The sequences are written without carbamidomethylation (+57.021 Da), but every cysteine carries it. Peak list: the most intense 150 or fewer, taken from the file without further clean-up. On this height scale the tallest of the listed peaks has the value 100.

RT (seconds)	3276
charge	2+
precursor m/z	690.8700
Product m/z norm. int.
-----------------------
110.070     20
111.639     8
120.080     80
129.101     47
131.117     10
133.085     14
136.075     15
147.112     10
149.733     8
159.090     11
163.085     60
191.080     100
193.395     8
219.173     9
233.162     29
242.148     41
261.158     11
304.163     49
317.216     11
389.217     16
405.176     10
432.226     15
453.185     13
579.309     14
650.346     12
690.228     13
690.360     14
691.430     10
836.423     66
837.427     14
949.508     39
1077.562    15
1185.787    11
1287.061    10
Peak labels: 120.08 [immonium F], 129.10 [y1-H2O], 147.11 [y1], 159.09 [immonium W], 163.09 [a1], 191.08 [b1], 242.15 [internal IQ], 304.16 [b2], 317.22 [y3], 405.18 [internal AFDA], 432.23 [b3], 579.31 [y5], 650.35 [y6], 836.42 [y7], 837.43 [y7 13C], 949.51 [y8], 1077.56 [y9]
Assignment: (carb)-FIQLWAFDAVK (0.99)
Modified residues: carbamylation on the N-terminus; Molecular formula: C68H97N15O16; Source protein: Protein AMBP (AMBP, P02760); Location: 299-309; Measured neutral mass: 1379.725 Da

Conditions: The biological material was derived from Homo sapiens. Recorded for this sample: material: urine; clinical group: healthy; extract: protein fraction (ultrafiltration retentate, digested); fraction: fraction 7-9; method: LC-MS/MS, Q Exactive. The experiment used HCD for fragmentation.